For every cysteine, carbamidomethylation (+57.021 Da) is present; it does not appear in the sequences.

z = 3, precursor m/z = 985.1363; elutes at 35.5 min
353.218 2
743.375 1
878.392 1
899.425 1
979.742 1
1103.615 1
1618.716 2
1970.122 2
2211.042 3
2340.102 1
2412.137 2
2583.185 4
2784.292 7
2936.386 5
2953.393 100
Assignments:
353.218  b4-H2O
878.392  y15 2+
899.425  y24 3+
1618.716  y14
2211.042  y19
2340.102  y20
2583.185  y23
2953.393  p
ID: AVSLGDAETLIQHPASM[+15.9949]THSPYTPEER 60%
Neutral mass: 2952.387 Da

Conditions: The sample originates from Caulobacter vibrioides NA1000. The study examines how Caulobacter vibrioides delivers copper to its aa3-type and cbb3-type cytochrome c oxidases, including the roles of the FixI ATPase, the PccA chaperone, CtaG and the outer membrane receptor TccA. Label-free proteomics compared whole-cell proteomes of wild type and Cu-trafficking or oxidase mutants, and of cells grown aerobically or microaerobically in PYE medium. Sample details: strain: NA1000; material: whole cells. Protease: trypsin. Spectra were acquired on timsTOF Pro.